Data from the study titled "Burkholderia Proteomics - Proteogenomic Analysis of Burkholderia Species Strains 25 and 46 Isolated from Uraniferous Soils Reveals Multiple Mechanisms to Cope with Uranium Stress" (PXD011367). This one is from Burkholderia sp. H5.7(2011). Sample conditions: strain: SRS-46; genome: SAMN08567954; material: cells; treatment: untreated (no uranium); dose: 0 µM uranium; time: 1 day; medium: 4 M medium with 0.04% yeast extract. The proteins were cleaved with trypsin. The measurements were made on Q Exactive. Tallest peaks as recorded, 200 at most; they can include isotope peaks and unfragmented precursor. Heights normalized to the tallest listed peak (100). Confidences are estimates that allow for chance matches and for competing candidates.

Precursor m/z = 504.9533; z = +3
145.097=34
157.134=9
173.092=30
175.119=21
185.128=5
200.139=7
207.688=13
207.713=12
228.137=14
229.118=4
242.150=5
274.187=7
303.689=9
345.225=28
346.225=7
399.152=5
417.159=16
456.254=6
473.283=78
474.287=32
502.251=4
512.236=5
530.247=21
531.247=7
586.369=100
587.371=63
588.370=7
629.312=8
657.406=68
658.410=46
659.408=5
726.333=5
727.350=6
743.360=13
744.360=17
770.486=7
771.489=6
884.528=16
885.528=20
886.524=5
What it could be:
  TAEDLVNLAIQAVR: 0.99
Elemental formula: C65H113N19O22; Precursor error: +4.8 ppm; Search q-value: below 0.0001; Precursor neutral mass: 1511.838 Da; Order taken from the database: T1-A2, E3-D4
Fragment matches:
ion	m/z
a2	145.097
LA-CO internal	157.134
b2	173.092
y1	175.119
LA internal	185.128
NL-CO internal	200.139
NL internal	228.137
DL internal	229.118
IQ internal	242.150
y2	274.187
y3	345.225
y3 iso1	346.225
b4-H2O	399.152
b4	417.159
y4-NH3	456.254
y4	473.283
y4 iso1	474.287
a5	502.251
b5-H2O	512.236
b5	530.247
b5 iso1	531.247
y5	586.369
y5 iso1	587.371
y5 iso2	588.370
b6	629.312
y6	657.406
y6 iso1	658.410
y6 iso2	659.408
b7-NH3	726.333
b7	743.360
y7	770.486
y7 iso1	771.489
y8	884.528